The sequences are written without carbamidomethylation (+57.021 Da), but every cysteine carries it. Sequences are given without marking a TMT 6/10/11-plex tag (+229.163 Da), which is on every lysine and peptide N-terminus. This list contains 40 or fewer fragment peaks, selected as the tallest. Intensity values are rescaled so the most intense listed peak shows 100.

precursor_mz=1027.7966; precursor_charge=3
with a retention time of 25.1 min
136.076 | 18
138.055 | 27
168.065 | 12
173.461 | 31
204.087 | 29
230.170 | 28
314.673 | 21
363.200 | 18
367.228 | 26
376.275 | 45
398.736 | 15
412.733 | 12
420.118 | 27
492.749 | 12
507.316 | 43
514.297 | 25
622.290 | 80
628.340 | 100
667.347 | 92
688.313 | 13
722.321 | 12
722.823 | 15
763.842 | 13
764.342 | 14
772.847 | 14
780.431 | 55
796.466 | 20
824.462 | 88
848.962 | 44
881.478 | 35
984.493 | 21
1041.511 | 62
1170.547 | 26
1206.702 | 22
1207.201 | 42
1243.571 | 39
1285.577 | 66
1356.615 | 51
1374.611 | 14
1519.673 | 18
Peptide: HFNPVCGSDMSTYAN(+0.98)ECTLCMK
Probability correct: 0.99
Mods: deamidation on N15; Chemical formula: C123[13C]8H203N31[15N]2O42S5; Intensity explained: 81%; Cleavages seen: 18 of 21; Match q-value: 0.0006; Protein: Serine protease inhibitor Kazal-type 2 (SPINK2, P20155); Protein's organism: Homo sapiens; Measured neutral mass: 3080.368 Da; Residues whose order the peaks leave open: S8-D9, S11-T12, E16-C17
What each peak is:
136.076 | 18 = immonium Y
138.055 | 27 = unassigned
168.065 | 12 = unassigned
173.461 | 31 = unassigned
204.087 | 29 = unassigned
230.170 | 28 = tag ion
314.673 | 21 = b3²⁺
363.200 | 18 = b4²⁺
367.228 | 26 = b1
376.275 | 45 = y1
398.736 | 15 = unassigned
412.733 | 12 = b5²⁺
420.118 | 27 = CGSD internal
492.749 | 12 = b6²⁺
507.316 | 43 = y2
514.297 | 25 = b2
622.290 | 80 = b9²⁺
628.340 | 100 = b3
667.347 | 92 = y3
688.313 | 13 = unassigned
722.321 | 12 = b11-H2O²⁺
722.823 | 15 = b11-H2O²⁺+i
763.842 | 13 = unassigned
764.342 | 14 = unassigned
772.847 | 14 = b12-H2O²⁺
780.431 | 55 = y4
796.466 | 20 = a5
824.462 | 88 = b5
848.962 | 44 = unassigned
881.478 | 35 = y5
984.493 | 21 = b6
1041.511 | 62 = b7
1170.547 | 26 = y7
1206.702 | 22 = unassigned
1207.201 | 42 = unassigned
1243.571 | 39 = b9
1285.577 | 66 = y8
1356.615 | 51 = y9
1374.611 | 14 = b10
1519.673 | 18 = y10

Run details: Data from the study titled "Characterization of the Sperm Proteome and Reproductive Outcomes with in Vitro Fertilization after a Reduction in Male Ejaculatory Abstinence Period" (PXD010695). The biological source of the sample is Homo sapiens. The sample: material: sperm from semen; clinical group: normal. Digestion was done with trypsin. Instrument and fragmentation method: Orbitrap Fusion, HCD.